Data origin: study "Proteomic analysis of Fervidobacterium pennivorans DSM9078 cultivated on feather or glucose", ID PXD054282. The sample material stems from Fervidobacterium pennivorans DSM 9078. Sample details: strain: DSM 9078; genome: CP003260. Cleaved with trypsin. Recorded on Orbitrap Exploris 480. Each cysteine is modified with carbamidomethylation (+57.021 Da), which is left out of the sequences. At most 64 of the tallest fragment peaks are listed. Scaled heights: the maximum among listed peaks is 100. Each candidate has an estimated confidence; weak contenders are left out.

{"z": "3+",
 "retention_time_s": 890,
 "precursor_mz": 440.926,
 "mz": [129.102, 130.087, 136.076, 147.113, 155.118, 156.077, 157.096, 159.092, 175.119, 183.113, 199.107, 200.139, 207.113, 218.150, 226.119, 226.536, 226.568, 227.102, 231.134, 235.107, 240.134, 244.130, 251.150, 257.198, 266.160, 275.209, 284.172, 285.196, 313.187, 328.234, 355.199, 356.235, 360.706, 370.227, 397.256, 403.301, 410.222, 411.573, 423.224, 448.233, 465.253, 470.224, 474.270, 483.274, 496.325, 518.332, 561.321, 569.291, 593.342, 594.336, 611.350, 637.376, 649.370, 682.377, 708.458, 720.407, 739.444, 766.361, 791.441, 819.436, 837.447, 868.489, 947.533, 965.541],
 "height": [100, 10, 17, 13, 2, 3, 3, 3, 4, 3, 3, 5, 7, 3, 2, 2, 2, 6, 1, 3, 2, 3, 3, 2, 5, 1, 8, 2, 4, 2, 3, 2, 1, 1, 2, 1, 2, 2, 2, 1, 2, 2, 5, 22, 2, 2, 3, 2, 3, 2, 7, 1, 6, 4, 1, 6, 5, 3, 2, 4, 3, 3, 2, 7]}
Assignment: AKGVPEKDVIHK
Certainty: 99%
Intensity explained: 64%; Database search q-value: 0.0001; Taxon: Fervidobacterium pennivorans; Neutral mass: 1319.756 Da; Residues the ladder does not order: A1-K2, G3-V4
Annotation: y1-H2O at 129.102, y1-NH3 at 130.087, y1 at 147.113, b2-NH3 at 183.113, b2 at 200.139, b3-NH3 at 240.134, y2-H2O at 266.160, y2 at 284.172, PEK internal at 355.199, y6++ at 370.227, y3 at 397.256, PEKD internal at 470.224, y8-H2O++ at 474.270, y8++ at 483.274, y4 at 496.325, y10++ at 561.321, PEKDV internal at 569.291, y5-H2O at 593.342, y5 at 611.350, PEKDVI internal at 682.377, y6 at 739.444, y7 at 868.489, y8-H2O at 947.533, y8 at 965.541